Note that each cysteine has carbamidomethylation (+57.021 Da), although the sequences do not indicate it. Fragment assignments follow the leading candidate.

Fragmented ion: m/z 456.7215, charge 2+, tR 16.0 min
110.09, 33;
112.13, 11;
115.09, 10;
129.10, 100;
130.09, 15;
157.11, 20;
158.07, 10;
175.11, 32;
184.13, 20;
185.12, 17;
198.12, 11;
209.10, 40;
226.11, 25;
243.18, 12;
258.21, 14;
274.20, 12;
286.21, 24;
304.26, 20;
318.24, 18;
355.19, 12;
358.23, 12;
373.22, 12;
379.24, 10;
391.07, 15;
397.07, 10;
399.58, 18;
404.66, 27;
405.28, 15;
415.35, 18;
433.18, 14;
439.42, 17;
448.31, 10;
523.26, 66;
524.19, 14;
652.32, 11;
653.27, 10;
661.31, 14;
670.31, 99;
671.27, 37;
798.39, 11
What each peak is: y1 175.11 | y4 523.26 | y5 670.31 | y6 798.39 | b2 243.18 | y1-H2O 157.11 | y5-H2O 652.32 | b2-NH3 226.11 | b3-NH3 373.22 | y4 M+1 524.19 | y5 M+1 671.27
Plausible peptides: {"NKFSTCR": "confident, 98%"}
Modified residues: only the fixed ones
Formula: C37H61N13O12S
Theoretical neutral mass: 911.4283 Da
Explained intensity: 38%
Bonds covered: 4 of 6
Source protein: Cysteine-rich PDZ-binding protein (Cript, O70333)
Order not fixed by the main ion series: S4-C6

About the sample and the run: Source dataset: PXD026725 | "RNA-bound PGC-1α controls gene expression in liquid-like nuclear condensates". Species of origin: Mus musculus. The study asks how the C-terminal domain of the transcriptional coactivator PGC-1α binds RNA and assembles protein complexes in muscle cells. Recombinant His-tagged PGC-1α CTD was used to pull down interacting proteins from C2C12 myotube nuclear extracts, with or without RNase treatment, against no-bait controls; TMT proteomics was also performed. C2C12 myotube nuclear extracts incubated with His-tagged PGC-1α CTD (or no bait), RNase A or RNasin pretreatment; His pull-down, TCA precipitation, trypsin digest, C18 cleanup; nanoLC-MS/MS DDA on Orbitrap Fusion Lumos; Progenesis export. Digestion enzyme: trypsin. Low-resolution MS/MS; allow 0.5 m/z on fragment masses.